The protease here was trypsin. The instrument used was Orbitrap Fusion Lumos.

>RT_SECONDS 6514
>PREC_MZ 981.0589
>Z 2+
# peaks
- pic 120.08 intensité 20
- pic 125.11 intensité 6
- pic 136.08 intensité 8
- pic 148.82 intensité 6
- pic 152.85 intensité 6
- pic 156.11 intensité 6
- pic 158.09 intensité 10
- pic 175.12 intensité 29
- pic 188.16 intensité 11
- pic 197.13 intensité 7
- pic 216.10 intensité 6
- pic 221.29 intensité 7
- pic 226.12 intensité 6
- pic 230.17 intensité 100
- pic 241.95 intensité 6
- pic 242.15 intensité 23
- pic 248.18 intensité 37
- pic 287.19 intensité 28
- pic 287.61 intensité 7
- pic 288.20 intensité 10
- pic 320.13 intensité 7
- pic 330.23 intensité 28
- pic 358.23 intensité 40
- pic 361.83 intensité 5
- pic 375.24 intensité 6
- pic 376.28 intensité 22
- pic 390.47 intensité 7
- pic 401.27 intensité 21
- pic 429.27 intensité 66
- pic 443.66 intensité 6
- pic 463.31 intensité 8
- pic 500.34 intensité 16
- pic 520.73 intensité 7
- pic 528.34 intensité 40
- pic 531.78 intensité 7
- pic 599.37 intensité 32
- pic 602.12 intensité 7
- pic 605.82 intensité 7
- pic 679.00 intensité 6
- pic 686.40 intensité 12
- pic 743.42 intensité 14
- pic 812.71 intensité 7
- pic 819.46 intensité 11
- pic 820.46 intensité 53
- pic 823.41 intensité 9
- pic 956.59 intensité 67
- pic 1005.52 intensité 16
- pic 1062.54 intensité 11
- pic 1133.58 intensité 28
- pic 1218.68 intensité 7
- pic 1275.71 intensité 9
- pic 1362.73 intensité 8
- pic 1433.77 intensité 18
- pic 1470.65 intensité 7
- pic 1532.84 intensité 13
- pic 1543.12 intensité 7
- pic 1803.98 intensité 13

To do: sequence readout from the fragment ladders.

The neutral mass of the precursor (m/z 981.0589, 2+) is 1960.103 Da.

y series from the C-terminal end, starting value H2O + H+ (19.018):
y1 175.12: +156.10 = R
y2 288.20: +113.08 = L/I
y3 375.24: +87.04 = S
y ion 956.59: +581.35 = an open gap
y ion 1218.68: +262.09 = a gap, perhaps D + F, or M + M
y ion 1275.71: +57.03 = G
y ion 1362.73: +87.02 = S
y ion 1433.77: +71.04 = A
y ion 1532.84: +99.07 = V
MH+ - last y ion: 428.27 = a gap, perhaps A + Q, after taking off the terminal +229.16

Reading the b ions from the N-terminus, with a proton (1.007) as the start:
b1 287.19: +286.18 = G with the terminal +229.16
b2 358.23: +71.04 = A
b3 429.27: +71.04 = A
b4 528.34: +99.07 = V
b5 599.37: +71.03 = A
b6 686.40: +87.03 = S
b7 743.42: +57.02 = G
b9 1005.52: +262.10 = a gap, perhaps D + F, or M + M
b10 1062.54: +57.02 = G
b11 1133.58: +71.04 = A

Joining the ladders at b 1133.58 and y 375.24: 453.30 = an open gap

So far the sequence reads [TMT6plex]-GAAVASG[262.10]GA[453.30]SLR, with masses in place of the unread parts. L is written for L/I.

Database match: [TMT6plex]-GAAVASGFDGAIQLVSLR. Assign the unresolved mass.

The gap of 262.10 is FD, calculated 262.095.
The gap of 453.30 is IQLV, calculated 453.295.
Peptide mass: 1960.094 Da (calculated).

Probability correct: 99%
Peak identities:
* 175.12 = y1+
* 288.20 = y2+
* 375.24 = y3+
* 956.59 = y9+
* 1218.68 = y11+
* 1275.71 = y12+
* 1362.73 = y13+
* 1433.77 = y14+
* 1532.84 = y15+
* 287.19 = b1+
* 358.23 = b2+
* 429.27 = b3+
* 528.34 = b4+
* 599.37 = b5+
* 686.40 = b6+
* 743.42 = b7+
* 1005.52 = b9+
* 1062.54 = b10+
* 1133.58 = b11+
* 158.09 = y1-NH3+
* 330.23 = a2+
* 401.27 = a3+
* 500.34 = a4+
* 216.10 = ASG internal
* 242.15 = IQ internal
* 320.13 = GFD internal
* 120.08 = Imm-F
* 230.17 = cleaved tag